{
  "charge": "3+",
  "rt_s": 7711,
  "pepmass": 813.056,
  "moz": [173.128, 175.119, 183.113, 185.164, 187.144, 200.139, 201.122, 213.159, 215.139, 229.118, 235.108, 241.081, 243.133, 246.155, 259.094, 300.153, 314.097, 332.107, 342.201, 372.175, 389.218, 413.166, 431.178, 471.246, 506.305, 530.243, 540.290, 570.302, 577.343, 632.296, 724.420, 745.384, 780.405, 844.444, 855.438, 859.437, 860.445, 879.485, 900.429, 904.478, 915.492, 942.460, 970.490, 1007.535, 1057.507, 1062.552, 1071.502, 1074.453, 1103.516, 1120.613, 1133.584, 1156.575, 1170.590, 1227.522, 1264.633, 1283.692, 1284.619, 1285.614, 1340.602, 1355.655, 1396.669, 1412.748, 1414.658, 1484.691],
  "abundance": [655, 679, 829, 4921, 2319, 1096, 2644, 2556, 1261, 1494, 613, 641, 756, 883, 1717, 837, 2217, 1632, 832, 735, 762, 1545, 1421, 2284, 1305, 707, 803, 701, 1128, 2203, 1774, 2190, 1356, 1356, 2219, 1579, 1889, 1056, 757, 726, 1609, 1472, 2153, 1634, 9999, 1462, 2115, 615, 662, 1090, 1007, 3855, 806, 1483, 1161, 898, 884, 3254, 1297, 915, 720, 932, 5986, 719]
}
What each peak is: {"y3": 389.218, "y5": 632.296, "y6": 745.384, "y7": 844.444, "y8": 915.492, "y9": 1062.552, "y10": 1133.584, "y11": 1264.633, "b3": 332.107, "b4": 431.178, "b5": 530.243, "b10": 1074.453, "b3-H2O": 314.097, "b4-H2O": 413.166}
Rank 1: DDTVVATENEVMAFAVLDQNQK
Est. probability: 0.99
Chemical formula: C103H165N27O39S | Theoretical neutral mass: 2436.1479 Da | Intensity explained: 19% | Cleavages seen: 12 of 21 | From protein: Adenosine kinase (ADK, P55262) | Position in protein: 285-306 | Observed mass: 2436.146 Da | Order not shown by the fragments: D1-T3, A6-E10, D18-Q19, N20-K22
Probably mixed in: VIEEVSDMFAFIAR/2 at m/z 813.91, with y1 175.119, b2 213.159, y2 246.155, b3 342.201, y4 506.305, y5 577.343, y9 1057.507, y10 1156.575, y11 1285.614, y12 1414.658

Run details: Organism(s): Cricetulus griseus. Experimental condition: strain: CHO-K1 (monoclonal antibody producing); material: cells; medium: SFM-II; treatment: temperature shift to 31 °C. The digestion used trypsin. Precursors were fragmented using HCD; instrument: Orbitrap Eclipse.